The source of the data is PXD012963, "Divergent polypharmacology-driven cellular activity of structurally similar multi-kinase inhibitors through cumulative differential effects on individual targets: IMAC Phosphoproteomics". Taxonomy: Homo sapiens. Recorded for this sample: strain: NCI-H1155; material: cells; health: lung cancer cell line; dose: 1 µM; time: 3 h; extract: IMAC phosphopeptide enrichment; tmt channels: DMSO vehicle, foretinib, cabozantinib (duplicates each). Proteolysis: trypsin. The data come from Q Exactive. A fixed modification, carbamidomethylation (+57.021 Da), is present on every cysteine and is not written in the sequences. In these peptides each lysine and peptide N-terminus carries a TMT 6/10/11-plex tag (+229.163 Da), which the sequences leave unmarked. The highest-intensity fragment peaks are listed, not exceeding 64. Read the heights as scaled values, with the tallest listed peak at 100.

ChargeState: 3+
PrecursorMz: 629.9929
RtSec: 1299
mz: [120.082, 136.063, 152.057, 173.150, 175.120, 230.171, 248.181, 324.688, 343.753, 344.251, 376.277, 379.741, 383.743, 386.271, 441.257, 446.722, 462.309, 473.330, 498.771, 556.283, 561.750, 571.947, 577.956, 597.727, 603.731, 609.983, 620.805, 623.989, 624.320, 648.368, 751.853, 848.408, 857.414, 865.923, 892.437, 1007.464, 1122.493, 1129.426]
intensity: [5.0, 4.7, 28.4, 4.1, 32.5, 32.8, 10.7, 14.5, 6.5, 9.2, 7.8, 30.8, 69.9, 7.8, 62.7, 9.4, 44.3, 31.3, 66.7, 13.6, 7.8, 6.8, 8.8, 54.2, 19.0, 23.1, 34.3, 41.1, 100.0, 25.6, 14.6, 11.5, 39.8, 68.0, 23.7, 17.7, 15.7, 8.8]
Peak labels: 120.082 (imm(F)) | 175.120 (y1) | 230.171 (tag ion) | 324.688 (b3 2+) | 383.743 (y4 2+) | 386.271 (b1) | 441.257 (y5 2+) | 446.722 (b5 2+) | 498.771 (y6 2+) | 556.283 (y7 2+) | 561.750 (b7 2+) | 620.805 (y8 2+) | 623.989 (parent-H2O 3+) | 624.320 (parent-NH3 3+) | 648.368 (b3) | 751.853 (y10 2+) | 892.437 (b5) | 1007.464 (b6) | 1122.493 (b7)
Likeliest peptide: RFDEDDDKSFR (prob. 99%)
Formula: C76[13C]8H128N20[15N]2O27 | Calculated mass: 1886.9528 Da | Share of listed intensity explained: 59% | Protein match: Liprin-alpha-1 (PPFIA1, Q13136) | Location: 1125-1135